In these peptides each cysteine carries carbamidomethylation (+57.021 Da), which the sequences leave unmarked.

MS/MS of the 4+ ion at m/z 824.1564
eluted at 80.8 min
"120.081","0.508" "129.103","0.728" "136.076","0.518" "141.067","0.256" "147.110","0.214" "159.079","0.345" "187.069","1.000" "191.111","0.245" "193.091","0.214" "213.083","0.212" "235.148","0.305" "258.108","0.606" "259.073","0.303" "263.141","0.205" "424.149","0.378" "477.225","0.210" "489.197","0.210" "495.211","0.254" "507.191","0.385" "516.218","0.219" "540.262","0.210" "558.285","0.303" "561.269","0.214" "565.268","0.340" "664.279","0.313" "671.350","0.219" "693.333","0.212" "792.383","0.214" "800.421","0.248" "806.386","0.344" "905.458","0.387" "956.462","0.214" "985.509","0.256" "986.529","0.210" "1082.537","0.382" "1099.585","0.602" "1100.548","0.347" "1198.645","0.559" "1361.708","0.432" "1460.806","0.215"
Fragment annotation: 147.110 -> y1 +K, 558.285 -> y4 +YTF, 800.421 -> y6 +EL, 1099.585 -> y9 +NGK, 1198.645 -> y10 +V, 1361.708 -> y11 +Y, 1460.806 -> y12 +V, 187.069 -> b2 +GE, 258.108 -> b3 +A, 129.103 -> y1-H2O, 1082.537 -> y9-NH3, 516.218 -> b5-H2O, 159.079 -> a2, 263.141 -> int VY, 120.081 -> imm(F), 136.076 -> imm(Y)
Proposed peptides: {"GEAFEM(ox)FTVIKSEGYQVYVNGKELYTFK": "90%"}
Elemental formula: C153H225N33O46S | Theoretical neutral mass: 3292.6002 Da | Precursor mass error: -1.1 ppm | Matched intensity: 52% | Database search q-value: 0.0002 | Organism: Cyprinus carpio | Order not shown by the fragments: G1-E2, F4-Q16, N20-K22, E23-L24, Y25-F27

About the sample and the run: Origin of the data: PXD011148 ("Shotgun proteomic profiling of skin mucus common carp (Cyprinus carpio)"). Origin (species): Cyprinus carpio. Recorded for this sample: material: skin mucus; treatment: non-exposed control; group: non-exposed control. enzyme=trypsin. Acquisition instrument: TripleTOF 5600.